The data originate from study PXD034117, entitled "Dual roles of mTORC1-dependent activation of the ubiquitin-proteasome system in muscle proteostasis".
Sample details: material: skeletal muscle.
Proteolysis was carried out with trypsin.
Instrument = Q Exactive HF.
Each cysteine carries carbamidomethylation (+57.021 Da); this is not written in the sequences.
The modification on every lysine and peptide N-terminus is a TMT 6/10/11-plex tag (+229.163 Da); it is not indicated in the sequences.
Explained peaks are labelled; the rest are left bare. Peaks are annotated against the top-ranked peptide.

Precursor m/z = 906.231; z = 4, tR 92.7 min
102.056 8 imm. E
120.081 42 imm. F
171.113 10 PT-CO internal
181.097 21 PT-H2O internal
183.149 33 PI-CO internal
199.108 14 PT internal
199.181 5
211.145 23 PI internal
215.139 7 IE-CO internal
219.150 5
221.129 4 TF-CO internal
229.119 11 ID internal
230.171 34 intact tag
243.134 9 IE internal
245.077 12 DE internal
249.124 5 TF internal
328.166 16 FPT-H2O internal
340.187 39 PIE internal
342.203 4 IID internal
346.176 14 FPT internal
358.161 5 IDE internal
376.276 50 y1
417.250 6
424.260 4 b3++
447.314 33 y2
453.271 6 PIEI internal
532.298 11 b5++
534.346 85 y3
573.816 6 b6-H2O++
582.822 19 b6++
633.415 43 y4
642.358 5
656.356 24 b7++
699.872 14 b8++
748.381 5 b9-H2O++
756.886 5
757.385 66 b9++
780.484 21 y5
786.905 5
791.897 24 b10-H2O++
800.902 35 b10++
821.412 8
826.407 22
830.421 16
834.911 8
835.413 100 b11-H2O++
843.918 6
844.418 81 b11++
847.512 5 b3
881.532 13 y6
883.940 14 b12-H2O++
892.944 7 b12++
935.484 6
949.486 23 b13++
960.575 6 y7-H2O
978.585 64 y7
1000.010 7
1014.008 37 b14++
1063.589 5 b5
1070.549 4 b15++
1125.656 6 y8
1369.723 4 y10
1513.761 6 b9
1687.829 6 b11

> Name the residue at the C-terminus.
Lysine, written K.

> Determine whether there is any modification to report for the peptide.
No.

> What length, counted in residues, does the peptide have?
It contains 26 residues.

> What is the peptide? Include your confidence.
MKESETFSDSSPIEIIDEFPTFVSAK
Conf.: high

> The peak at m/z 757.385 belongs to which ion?
mz=757.385; ion=b9++; description=the first 9 residues (MKESETFSD), charge 2+

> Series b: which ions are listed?
b3, b5, b6, b7, b8, b9, b10, b11, b12, b13, b14 and b15.

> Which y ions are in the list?
y1, y2, y3, y4, y5, y6, y7, y8 and y10.